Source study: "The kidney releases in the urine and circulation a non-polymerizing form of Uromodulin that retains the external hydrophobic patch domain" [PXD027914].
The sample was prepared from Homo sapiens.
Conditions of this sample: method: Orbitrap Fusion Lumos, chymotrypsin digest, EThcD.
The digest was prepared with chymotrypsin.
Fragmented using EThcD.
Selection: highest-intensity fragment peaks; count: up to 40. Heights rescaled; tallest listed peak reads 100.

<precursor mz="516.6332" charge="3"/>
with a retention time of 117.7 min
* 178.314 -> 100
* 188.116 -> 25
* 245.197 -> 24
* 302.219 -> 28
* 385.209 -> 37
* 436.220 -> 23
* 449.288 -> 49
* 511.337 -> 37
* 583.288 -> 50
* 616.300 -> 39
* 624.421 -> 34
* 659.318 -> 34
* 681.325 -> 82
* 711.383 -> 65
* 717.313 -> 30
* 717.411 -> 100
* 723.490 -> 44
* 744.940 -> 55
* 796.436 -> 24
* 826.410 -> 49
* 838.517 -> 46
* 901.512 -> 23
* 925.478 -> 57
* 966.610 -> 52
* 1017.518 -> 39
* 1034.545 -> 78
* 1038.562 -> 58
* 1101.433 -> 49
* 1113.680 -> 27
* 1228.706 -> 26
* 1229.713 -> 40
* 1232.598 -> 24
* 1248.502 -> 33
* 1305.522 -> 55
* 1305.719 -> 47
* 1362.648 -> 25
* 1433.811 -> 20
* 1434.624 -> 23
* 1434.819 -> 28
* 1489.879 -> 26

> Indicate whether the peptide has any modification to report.
No modifications to list.

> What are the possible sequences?
VFGDFKDVLIPGKL (confidence 0.99)

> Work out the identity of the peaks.
* 717.411 = c13++
* 711.383 = c6
* 1038.562 = c9
* 925.478 = c8
* 966.610 = z9
* 583.288 = c5
* 826.410 = c7
* 1305.719 = c12
* 838.517 = z8
* 723.490 = z7
* 1229.713 = z11+H
* 511.337 = z5
* 624.421 = z6
* 1434.819 = c13 M+1
* 1113.680 = z10
* 1228.706 = z11
* 436.220 = c4
* 1433.811 = c13

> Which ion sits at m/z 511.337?
The signal at m/z 511.337 corresponds to z5, namely the last 5 residues (IPGKL), charge 1+.

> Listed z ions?
z5, z6, z7, z8, z9, z10 and z11.

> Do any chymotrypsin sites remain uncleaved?
Yes, 3: after F2, F5 and L9.